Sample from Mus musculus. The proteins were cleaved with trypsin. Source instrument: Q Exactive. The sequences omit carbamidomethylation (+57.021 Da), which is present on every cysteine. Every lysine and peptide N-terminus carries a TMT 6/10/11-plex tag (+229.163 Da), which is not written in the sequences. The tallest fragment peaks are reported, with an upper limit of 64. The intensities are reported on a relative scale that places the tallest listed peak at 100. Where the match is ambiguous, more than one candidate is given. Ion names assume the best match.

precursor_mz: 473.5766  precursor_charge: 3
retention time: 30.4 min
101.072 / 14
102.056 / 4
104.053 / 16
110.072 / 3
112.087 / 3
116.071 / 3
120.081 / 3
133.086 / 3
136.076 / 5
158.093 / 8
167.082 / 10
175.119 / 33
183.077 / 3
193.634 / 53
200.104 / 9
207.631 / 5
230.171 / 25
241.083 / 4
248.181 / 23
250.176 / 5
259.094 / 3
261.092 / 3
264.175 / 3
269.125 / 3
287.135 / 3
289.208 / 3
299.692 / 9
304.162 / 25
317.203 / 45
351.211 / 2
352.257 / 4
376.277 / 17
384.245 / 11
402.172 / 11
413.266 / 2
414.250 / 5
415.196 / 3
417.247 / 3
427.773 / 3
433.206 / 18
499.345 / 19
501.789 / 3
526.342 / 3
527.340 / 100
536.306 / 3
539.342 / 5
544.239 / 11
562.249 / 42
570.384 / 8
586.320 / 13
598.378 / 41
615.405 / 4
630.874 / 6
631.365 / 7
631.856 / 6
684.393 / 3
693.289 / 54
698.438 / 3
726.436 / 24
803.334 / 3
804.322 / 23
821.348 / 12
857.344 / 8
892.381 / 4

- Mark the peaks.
  175.119 is y1 +R, 304.162 is y2 +E, 433.206 is y3 +E, 562.249 is y4 +E, 693.289 is y5 +M, 821.348 is y6 +Q, 892.381 is y7 +A, 317.203 is b1 +S, 527.340 is b3 +PL, 598.378 is b4 +A, 726.436 is b5 +Q, 158.093 is y1-NH3, 287.135 is y2-NH3, 415.196 is y3-H2O, 544.239 is y4-H2O, 803.334 is y6-H2O, 804.322 is y6-NH3, 402.172 is y6-H2O^2, 289.208 is a1, 499.345 is a3, 570.384 is a4, 698.438 is a5, 200.104 is int(AQ), 241.083 is int(EE-H2O), 259.094 is int(EE), 261.092 is int(ME), 101.072 is Imm-Q, 102.056 is Imm-E, 104.053 is Imm-M, 112.087 is Imm-R-NH3, 230.171 is intact tag

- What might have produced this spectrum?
  SPLAQMEEER
Match probability: 0.99

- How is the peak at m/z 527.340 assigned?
  m/z 527.340 is due to b3, that is, the first 3 residues (SPL), charge 1+.

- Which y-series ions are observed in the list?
  y1, y2, y3, y4, y5, y6 and y7.

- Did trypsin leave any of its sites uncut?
  None were missed.

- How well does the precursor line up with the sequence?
  Calculated m/z 473.5764 implies an error of +0.4 ppm.